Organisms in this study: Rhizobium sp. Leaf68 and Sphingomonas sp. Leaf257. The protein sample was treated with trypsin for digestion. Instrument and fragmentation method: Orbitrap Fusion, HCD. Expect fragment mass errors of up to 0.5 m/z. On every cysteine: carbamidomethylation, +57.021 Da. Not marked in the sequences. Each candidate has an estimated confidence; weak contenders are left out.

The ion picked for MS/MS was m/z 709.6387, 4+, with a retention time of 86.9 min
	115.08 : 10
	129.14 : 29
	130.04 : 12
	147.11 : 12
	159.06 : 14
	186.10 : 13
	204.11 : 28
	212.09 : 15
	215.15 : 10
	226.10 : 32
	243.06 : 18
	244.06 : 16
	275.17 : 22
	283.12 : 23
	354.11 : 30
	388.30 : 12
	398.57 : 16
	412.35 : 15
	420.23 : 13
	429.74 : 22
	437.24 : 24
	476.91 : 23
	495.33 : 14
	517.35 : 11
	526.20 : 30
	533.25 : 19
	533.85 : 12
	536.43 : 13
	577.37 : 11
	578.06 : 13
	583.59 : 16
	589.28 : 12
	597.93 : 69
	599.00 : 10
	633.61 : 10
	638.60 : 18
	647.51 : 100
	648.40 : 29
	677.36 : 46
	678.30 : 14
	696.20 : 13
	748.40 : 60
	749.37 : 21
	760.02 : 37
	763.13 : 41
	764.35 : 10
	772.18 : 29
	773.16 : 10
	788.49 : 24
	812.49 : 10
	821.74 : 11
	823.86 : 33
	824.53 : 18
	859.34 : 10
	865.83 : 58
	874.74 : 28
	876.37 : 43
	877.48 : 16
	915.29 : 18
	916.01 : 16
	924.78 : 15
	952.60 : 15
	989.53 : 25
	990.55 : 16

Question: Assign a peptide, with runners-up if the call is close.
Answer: PKVKVDGVEIEVPQGATVLQACELAGK - secure, 99%

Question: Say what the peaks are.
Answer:
129.14 → y1-18
147.11 → y1
186.10 → y2-18
204.11 → y2
226.10 → b2
275.17 → y3
388.30 → y4
412.35 → b8(2+)
476.91 → b9(2+)
495.33 → y9(2+)
517.35 → y5
597.93 → b11(2+)
647.51 → b12(2+)
677.36 → y6
678.30 → y6 isotope
696.20 → b13(2+)
748.40 → y7
749.37 → y7 isotope
760.02 → b14(2+)
772.18 → y15(2+)
788.49 → b15(2+)
821.74 → y16(2+)
823.86 → b16(2+)
874.74 → b17(2+)
876.37 → y8
877.48 → y8 isotope
952.60 → b9
989.53 → y9
990.55 → y9 isotope

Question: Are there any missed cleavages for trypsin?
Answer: Missed sites: 2, after K2 and K4.